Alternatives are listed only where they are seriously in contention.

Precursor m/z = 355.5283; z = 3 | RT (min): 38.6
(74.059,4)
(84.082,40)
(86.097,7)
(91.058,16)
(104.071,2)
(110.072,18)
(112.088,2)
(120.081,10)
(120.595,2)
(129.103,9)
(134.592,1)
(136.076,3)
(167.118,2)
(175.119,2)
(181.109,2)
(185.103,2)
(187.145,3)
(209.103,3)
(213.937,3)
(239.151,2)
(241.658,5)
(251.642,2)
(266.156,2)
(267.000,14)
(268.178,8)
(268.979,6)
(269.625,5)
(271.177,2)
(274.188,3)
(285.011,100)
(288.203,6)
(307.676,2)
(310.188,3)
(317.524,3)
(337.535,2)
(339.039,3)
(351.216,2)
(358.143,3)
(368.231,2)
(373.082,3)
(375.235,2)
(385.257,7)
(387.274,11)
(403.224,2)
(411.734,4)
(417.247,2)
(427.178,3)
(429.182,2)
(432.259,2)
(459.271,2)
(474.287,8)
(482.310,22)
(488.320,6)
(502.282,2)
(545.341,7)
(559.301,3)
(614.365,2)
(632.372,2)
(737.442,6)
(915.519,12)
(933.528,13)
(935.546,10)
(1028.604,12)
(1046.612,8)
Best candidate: KMDAHPPRL
Confidence: 99%
Modified residues: none; Monoisotopic mass: 1063.5597 Da; Mass error: +3.2 ppm; Matched intensity: 26%; Bonds covered: 5 of 8; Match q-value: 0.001; Order not shown by the fragments: K1-M2, D3-A4, R8-L9
Annotation: 84.082 [immonium K-NH3], 86.097 [immonium L/I], 110.072 [immonium H], 112.088 [immonium R-NH3], 241.658 [y4²⁺], 271.177 [y2-NH3], 288.203 [y2], 310.188 [y5²⁺], 358.143 [b3-NH3], 368.231 [y3-NH3], 385.257 [y3], 403.224 [y7²⁺], 429.182 [b4-NH3], 482.310 [y4]

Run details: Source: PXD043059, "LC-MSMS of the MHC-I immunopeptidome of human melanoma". Source species: Homo sapiens. Recorded for this sample: extract: MHC class I immunoprecipitated peptides. Digestion enzyme: none used. The mass spectrometer used for acquisition was orbitrap.